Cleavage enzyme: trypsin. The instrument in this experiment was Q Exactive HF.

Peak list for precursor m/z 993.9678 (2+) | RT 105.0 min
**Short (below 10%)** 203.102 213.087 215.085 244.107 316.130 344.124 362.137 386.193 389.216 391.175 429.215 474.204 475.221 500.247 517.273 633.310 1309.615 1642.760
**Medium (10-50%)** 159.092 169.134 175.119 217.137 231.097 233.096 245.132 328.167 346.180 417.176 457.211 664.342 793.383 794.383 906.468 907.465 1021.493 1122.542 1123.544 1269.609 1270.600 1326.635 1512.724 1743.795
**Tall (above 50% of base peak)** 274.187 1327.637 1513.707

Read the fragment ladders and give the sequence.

The precursor at m/z 993.9678 with charge 2+ has a neutral mass of 1985.921 Da.

y series, reading in from the C-terminus, initial value water plus a proton (19.018):
y1 175.119: +156.101 = R
y2 274.187: +99.068 = V
y3 389.216: +115.029 = D
y4 517.273: +128.057 = Q
y5 664.342: +147.069 = F
y6 793.383: +129.041 = E
y7 906.468: +113.085 = L/I
y8 1021.493: +115.025 = D
y9 1122.542: +101.049 = T
y10 1269.609: +147.067 = F
y11 1326.635: +57.026 = G
y12 1512.724: +186.089 = W
What is left from the last y ion to MH+: 474.20 = a stretch of undetermined residues

Reading from the N-terminal end, the b series starts at a proton (1.007):
b2 245.132: +244.125 = perhaps F + P, or L/I + M (order unknown)
b3 346.180: +101.048 = T
b4 475.221: +129.041 = E

Partial sequence: (244.125 Da)TEWGFTDLEFQDVR. Leu and Ile weigh the same, so both are written L.

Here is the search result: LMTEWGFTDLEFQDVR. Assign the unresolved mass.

The gap of 244.125 is LM, calculated 244.125.
The whole peptide comes to 1985.919 Da, against 1985.921 measured.

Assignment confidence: very high
Fragment matches: {"159.092": "W immonium", "175.119": "y1", "203.102": "int. TE-28", "213.087": "int. TE-18", "215.085": "int. MT-18", "217.137": "a2", "231.097": "int. TE", "233.096": "int. MT", "244.107": "int. WG", "245.132": "b2", "274.187": "y2", "316.130": "int. EW", "328.167": "b3-18", "346.180": "b3", "362.137": "int. MTE", "389.216": "y3", "391.175": "int. WGF", "417.176": "int. TEW", "457.211": "b4-18", "475.221": "b4", "500.247": "y4-17", "517.273": "y4", "664.342": "y5", "793.383": "y6", "794.383": "y6+i", "906.468": "y7", "1021.493": "y8", "1122.542": "y9", "1123.544": "y9+i", "1269.609": "y10", "1309.615": "y11-17", "1326.635": "y11", "1512.724": "y12"}